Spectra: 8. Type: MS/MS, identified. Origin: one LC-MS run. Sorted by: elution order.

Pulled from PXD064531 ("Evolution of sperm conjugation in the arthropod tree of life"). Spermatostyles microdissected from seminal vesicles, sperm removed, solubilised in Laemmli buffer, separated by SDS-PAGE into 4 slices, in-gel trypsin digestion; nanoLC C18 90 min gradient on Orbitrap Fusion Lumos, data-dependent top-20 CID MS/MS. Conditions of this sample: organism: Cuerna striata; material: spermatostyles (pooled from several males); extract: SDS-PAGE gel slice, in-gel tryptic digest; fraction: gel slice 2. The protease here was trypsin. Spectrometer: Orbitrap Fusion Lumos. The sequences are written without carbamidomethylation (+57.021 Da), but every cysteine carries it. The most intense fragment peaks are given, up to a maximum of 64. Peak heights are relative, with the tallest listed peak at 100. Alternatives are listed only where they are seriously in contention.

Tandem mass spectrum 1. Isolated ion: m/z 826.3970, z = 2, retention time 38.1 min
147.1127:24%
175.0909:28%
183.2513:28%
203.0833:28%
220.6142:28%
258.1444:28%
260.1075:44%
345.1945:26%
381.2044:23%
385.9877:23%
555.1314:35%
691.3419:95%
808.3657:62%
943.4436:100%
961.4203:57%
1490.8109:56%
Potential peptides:
- AMGIAQHHDAVSGTEK	0.90
Error: +0.6 ppm | Residues the ladder does not order: A1-M2, I4-H7, H8-D9, A10-E15
Assigned peaks: 147.1127: y1, 175.0909: a2, 203.0833: b2, 258.1444: y2-H2O, 260.1075: b3, 691.3419: b7-H2O, 943.4436: y9, 961.4203: b9

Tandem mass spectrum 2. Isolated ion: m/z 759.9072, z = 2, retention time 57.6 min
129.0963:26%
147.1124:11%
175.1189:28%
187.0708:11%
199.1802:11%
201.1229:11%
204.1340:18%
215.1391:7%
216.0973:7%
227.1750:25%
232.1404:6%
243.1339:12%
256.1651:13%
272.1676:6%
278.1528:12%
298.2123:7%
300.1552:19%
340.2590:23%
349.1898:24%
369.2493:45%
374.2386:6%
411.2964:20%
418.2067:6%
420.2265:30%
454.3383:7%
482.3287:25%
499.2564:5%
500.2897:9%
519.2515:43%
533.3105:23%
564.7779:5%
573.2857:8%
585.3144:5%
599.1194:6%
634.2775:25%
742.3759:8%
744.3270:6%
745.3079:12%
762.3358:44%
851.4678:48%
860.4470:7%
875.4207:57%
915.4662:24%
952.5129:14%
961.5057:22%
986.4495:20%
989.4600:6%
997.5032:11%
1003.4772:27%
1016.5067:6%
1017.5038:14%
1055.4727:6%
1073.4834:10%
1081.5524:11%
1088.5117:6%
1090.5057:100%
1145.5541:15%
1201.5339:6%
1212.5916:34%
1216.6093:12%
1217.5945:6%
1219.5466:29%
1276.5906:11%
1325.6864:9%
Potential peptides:
- KVFFHTDAAQAVGK	0.90
Error: +0.5 ppm | Residues the ladder does not order: K1-F4, T6-A9
Assigned peaks: 147.1124: y1, 204.1340: y2, 374.2386: y4, 499.2564: y10 2+, 564.7779: b10-NH3 2+, 573.2857: b10 2+, 742.3759: y8-NH3, 860.4470: y9, 997.5032: y10, 1017.5038: b9, 1216.6093: b11
Further peaks fit a co-eluting peptide: ADLESQLQDTQDR (2+, m/z 759.86): 175.1189: y1, 187.0708: b2, 300.1552: b3, 418.2067: y3, 519.2515: y4, 634.2775: y5, 762.3358: y6, 875.4207: y7, 1003.4772: y8, 1090.5057: y9, 1219.5466: y10

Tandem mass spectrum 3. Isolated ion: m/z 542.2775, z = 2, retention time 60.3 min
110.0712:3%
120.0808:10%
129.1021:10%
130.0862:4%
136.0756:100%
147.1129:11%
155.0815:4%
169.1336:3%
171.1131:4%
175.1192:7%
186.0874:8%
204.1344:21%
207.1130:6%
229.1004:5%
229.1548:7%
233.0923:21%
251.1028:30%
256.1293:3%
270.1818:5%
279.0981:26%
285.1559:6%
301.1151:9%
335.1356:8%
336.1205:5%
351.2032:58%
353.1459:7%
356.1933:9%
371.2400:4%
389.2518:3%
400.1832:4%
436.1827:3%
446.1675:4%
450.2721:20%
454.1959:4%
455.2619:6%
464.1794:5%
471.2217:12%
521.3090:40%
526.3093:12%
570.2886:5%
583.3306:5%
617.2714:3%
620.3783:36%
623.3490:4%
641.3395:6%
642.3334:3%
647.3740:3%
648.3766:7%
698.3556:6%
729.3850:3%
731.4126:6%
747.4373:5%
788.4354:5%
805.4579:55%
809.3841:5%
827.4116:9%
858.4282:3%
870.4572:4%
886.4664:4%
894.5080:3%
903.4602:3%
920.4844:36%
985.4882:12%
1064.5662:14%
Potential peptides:
- YDGQVAVFGK	0.99
Error: +0.7 ppm | Residues the ladder does not order: none
Assigned peaks: 120.0808: Imm-F, 129.1021: y1-H2O, 130.0862: y1-NH3, 136.0756: Imm-Y, 147.1129: y1, 171.1131: VA internal, 186.0874: GQ internal, 204.1344: y2, 251.1028: a2, 270.1818: VAV internal, 279.0981: b2, 285.1559: GQV internal, 301.1151: DGQ internal, 336.1205: b3, 351.2032: y3, 356.1933: GQVA internal, 400.1832: DGQV internal, 436.1827: a4, 446.1675: b4-H2O, 450.2721: y4, 464.1794: b4, 521.3090: y5, 620.3783: y6, 731.4126: y7-NH3, 788.4354: y8-NH3, 805.4579: y8, 903.4602: y9-NH3, 920.4844: y9

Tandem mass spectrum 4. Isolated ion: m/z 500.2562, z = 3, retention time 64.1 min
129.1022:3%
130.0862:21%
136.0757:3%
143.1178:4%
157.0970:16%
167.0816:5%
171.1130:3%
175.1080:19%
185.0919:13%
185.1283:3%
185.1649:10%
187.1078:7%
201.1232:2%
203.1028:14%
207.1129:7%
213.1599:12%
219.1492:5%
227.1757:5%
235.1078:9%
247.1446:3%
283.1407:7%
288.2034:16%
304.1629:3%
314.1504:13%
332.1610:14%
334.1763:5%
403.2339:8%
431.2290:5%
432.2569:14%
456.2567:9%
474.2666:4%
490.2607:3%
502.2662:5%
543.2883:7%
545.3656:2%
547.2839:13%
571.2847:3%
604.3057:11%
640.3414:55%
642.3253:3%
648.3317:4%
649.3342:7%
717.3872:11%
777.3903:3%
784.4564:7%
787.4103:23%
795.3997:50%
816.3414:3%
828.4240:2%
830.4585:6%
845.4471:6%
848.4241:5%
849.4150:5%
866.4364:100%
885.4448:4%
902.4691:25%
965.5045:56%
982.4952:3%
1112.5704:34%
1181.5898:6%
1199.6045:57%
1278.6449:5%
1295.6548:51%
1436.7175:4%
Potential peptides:
- TTPSFVAFTDKER	0.99
Error: +0.3 ppm | Residues the ladder does not order: E12-R13
Assigned peaks: 143.1178: VA-CO internal, 171.1130: VA internal, 175.1080: a2, 185.0919: b2-H2O, 203.1028: b2, 207.1129: SF-CO internal, 219.1492: FV-CO internal, 235.1078: SF internal, 247.1446: FV internal, 304.1629: y2, 314.1504: PSF-H2O internal, 332.1610: PSF internal, 334.1763: SFV internal, 431.2290: PSFV internal, 432.2569: y3, 502.2662: PSFVA internal, 547.2839: y4, 648.3317: y5, 649.3342: PSFVAF internal, 777.3903: y6-H2O, 795.3997: y6, 848.4241: y7-H2O, 849.4150: y7-NH3, 866.4364: y7, 965.5045: y8, 1112.5704: y9, 1181.5898: y10-H2O, 1199.6045: y10, 1278.6449: y11-H2O
Further peaks fit a co-eluting peptide: VLFPSPSPR (2+, m/z 500.29): 213.1599: b2, 456.2567: y4, 543.2883: y5, 640.3414: y6, 787.4103: y7

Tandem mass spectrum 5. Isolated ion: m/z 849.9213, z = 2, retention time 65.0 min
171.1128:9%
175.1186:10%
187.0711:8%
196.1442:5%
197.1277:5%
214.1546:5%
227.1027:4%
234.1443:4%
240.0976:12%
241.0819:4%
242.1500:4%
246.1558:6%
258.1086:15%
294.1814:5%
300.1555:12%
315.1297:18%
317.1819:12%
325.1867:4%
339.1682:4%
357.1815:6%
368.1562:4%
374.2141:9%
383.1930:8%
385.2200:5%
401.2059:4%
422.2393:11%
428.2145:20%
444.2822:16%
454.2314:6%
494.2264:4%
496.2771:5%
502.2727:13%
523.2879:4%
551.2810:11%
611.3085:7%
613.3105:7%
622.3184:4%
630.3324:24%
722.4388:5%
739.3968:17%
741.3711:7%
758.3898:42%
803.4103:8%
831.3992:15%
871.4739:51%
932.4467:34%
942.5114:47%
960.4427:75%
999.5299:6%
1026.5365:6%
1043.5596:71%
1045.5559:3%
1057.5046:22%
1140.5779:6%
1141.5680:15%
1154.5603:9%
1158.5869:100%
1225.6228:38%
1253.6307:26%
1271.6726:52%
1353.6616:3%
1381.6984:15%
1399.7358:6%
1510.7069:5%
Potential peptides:
- VERPEGYEPPVQEAV	0.99
Error: +1.2 ppm | Residues the ladder does not order: V1-R3, P4-E5, G6-Y7, A14-V15
Assigned peaks: 294.1814: PPV internal, 300.1555: y3-H2O, 325.1867: PVQ internal, 385.2200: b3, 422.2393: PPVQ internal, 428.2145: y4-H2O, 454.2314: PVQE internal, 551.2810: PPVQE internal, 611.3085: b5, 622.3184: PPVQEA internal, 739.3968: y7, 803.4103: a7, 831.3992: b7, 932.4467: a8, 960.4427: b8, 1057.5046: b9, 1154.5603: b10, 1225.6228: a11, 1253.6307: b11, 1381.6984: b12, 1510.7069: b13
Further peaks fit a co-eluting peptide: LGEQLDTALQQQQAR (2+, m/z 849.94): 171.1128: b2, 175.1186: y1, 246.1558: y2, 374.2141: y3, 502.2727: y4, 630.3324: y5, 758.3898: y6, 871.4739: y7, 942.5114: y8, 1043.5596: y9, 1158.5869: y10, 1271.6726: y11, 1399.7358: y12

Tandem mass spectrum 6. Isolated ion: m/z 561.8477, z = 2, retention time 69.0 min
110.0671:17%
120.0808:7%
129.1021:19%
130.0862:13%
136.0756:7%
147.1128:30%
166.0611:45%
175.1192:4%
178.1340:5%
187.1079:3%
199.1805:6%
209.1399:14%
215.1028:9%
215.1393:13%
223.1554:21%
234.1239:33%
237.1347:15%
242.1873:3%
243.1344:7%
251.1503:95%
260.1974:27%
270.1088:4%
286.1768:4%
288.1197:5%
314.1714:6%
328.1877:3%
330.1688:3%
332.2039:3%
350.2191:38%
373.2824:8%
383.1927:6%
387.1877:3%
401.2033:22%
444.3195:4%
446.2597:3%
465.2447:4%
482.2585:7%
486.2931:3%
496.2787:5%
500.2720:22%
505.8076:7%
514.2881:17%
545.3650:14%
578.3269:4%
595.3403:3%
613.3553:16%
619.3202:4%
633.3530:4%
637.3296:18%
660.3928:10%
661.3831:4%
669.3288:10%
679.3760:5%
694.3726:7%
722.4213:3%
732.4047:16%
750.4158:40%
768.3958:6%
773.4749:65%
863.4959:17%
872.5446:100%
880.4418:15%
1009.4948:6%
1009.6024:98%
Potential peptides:
- IHVLDTAIIK	0.99
Error: +0.0 ppm | Residues the ladder does not order: none
Assigned peaks: 129.1021: y1-H2O, 130.0862: y1-NH3, 147.1128: y1, 209.1399: HV-CO internal, 223.1554: a2, 237.1347: HV internal, 242.1873: y2-H2O, 251.1503: b2, 260.1974: y2, 270.1088: DTA-H2O internal, 286.1768: TAI internal, 288.1197: DTA internal, 328.1877: VLD internal, 330.1688: LDT internal, 332.2039: b3-H2O, 350.2191: b3, 373.2824: y3, 401.2033: LDTA internal, 444.3195: y4, 465.2447: HVLD internal, 545.3650: y5, 578.3269: b5, 660.3928: y6, 679.3760: b6, 722.4213: a7, 732.4047: b7-H2O, 750.4158: b7, 773.4749: y7, 863.4959: b8, 872.5446: y8, 1009.6024: y9
Further peaks fit a co-eluting peptide: IEADTFGELK (2+, m/z 561.79): 243.1344: b2, 314.1714: b3, 446.2597: y4, 694.3726: y6, 880.4418: y8

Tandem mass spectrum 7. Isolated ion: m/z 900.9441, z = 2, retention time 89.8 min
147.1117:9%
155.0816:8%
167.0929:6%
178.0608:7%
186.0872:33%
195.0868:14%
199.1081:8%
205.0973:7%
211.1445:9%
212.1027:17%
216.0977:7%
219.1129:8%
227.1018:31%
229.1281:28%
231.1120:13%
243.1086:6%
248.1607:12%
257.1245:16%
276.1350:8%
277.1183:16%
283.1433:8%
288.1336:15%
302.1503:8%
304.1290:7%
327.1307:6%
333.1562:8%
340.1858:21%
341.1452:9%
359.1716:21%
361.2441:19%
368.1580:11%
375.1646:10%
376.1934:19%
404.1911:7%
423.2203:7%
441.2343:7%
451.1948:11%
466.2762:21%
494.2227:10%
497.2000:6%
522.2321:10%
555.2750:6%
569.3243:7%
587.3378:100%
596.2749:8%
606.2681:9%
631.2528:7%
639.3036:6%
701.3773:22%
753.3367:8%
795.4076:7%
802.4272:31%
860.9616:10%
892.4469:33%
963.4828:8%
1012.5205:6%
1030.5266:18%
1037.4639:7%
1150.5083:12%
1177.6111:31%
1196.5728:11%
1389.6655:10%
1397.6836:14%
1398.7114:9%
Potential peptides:
- GAGAFGYFEVTNPEITK	0.99
Error: +0.4 ppm | Residues the ladder does not order: G1-G3, G6-Y7, E9-V10, P13-E14
Assigned peaks: 147.1117: y1, 186.0872: b3, 199.1081: PE-CO internal, 205.0973: FG internal, 212.1027: NP internal, 216.0977: TN internal, 219.1129: AF internal, 227.1018: PE internal, 229.1281: a4, 248.1607: y2, 257.1245: b4, 276.1350: GAF internal, 277.1183: FE internal, 333.1562: GAFG internal, 340.1858: PEI internal, 341.1452: NPE internal, 361.2441: y3, 368.1580: FGY internal, 376.1934: a5, 404.1911: b5, 441.2343: PEIT internal, 497.2000: GYFE internal, 569.3243: y5-H2O, 587.3378: y5, 606.2681: b7-H2O, 701.3773: y6, 753.3367: b8-H2O, 802.4272: y7, 892.4469: p-NH3 2+, 1012.5205: y9-H2O, 1030.5266: y9, 1177.6111: y10, 1397.6836: y12

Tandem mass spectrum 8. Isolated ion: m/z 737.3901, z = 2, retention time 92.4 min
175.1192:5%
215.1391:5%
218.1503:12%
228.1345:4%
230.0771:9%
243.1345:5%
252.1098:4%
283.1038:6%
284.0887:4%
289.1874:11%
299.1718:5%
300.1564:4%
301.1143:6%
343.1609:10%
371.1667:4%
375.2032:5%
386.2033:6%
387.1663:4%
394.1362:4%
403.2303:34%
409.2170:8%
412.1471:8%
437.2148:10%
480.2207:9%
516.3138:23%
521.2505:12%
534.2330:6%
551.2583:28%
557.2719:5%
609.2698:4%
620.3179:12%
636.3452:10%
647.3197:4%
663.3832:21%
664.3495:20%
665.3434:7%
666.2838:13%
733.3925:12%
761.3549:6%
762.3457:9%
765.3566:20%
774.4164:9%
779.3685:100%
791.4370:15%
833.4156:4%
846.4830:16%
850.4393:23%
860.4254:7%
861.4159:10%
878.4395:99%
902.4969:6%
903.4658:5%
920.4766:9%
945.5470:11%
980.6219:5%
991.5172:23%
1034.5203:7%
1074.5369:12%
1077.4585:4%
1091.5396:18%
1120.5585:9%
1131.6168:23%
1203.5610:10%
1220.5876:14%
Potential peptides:
- NDIGEVLLVGGMTR	0.90
Error: -0.0 ppm | Residues the ladder does not order: N1-D2, G4-E5, G10-T13
Assigned peaks: 175.1192: y1, 230.0771: b2, 343.1609: b3, 521.2505: y5, 620.3179: y6, 733.3925: y7, 846.4830: y8, 945.5470: y9, 1131.6168: y11
Further peaks fit a co-eluting peptide: LGEHNIDVLEGNEQFINAAK (3+, m/z 737.71): 218.1503: y2, 289.1874: y3, 300.1564: b3, 403.2303: y4, 437.2148: b4, 516.3138: y5, 551.2583: b5, 663.3832: y6, 779.3685: b7, 791.4370: y7, 878.4395: b8, 920.4766: y8, 991.5172: b9, 1034.5203: y9, 1091.5396: y10, 1120.5585: b10, 1220.5876: y11